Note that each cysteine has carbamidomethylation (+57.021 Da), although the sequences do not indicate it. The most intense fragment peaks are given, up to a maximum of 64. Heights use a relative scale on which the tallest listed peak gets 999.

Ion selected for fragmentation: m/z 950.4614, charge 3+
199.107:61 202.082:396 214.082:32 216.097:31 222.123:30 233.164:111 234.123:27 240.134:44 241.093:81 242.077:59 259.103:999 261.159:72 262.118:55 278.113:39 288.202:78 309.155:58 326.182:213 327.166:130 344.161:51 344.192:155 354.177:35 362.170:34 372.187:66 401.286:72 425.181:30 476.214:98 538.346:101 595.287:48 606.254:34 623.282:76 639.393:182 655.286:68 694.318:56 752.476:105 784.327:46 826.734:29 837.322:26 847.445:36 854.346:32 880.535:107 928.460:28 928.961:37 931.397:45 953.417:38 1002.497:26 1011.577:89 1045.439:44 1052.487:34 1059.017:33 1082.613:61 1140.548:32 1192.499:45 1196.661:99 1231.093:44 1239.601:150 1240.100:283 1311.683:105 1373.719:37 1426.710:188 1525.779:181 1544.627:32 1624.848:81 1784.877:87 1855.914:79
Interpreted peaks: -
Suggested sequence: none found
Measured neutral mass: 2848.362 Da

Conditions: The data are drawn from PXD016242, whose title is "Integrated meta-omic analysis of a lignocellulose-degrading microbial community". Conditions of this sample: organism: SEM1b microbial consortium (Ruminiclostridium thermocellum, Coprothermobacter proteolyticus, Methanothermobacter thermautotrophicus and others); material: cells from culture; medium: spruce cellulose medium; time: 18 h. The digestion used trypsin. The instrument was Q Exactive, and the fragmentation method was HCD.